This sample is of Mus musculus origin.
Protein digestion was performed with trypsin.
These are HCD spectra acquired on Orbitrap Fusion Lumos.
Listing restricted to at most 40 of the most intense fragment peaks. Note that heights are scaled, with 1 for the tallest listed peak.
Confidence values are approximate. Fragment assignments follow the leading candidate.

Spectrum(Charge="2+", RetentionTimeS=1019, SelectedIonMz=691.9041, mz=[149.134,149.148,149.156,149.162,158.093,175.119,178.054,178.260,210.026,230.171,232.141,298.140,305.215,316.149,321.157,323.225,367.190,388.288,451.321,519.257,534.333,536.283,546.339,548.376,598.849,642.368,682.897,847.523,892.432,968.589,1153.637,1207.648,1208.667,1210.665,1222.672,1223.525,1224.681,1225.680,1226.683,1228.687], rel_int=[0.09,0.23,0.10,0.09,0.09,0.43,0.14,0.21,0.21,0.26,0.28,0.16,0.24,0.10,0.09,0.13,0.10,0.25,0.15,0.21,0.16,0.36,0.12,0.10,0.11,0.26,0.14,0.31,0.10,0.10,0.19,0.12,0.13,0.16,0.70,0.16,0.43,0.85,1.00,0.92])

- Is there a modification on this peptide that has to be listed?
  Yes, the peptide bears a TMTpro tag on K5.

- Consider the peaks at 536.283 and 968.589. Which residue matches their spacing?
  gap=432.306; residue=lysine (K) with a TMTpro tag; residue mass=432.302

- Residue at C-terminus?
  Residue: arginine (R).

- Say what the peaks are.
  y1 = 175.119; y4 = 536.283; b5 = 847.523; y8^2 = 642.368; tag ion = 305.215; y4-NH3 = 519.257; b3-H2O = 298.140; y6^2 = 534.333; prec-H2O^2 = 682.897; b8 = 1208.667; y7^2 = 598.849; y5 = 968.589; b3 = 316.149; y2-NH3 = 321.157; y1-NH3 = 158.093

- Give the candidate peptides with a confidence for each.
  1. VSEVK(tmtpro)PTYR (prob. 0.99)

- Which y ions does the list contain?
  y1, y4, y5, y6, y7 and y8.

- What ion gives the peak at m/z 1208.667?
  m/z 1208.667 is due to b8, that is, the first 8 residues (VSEVKPTY), charge 1+.

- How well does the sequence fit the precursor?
  Theoretical m/z = 691.9018, thus error = +3.4 ppm.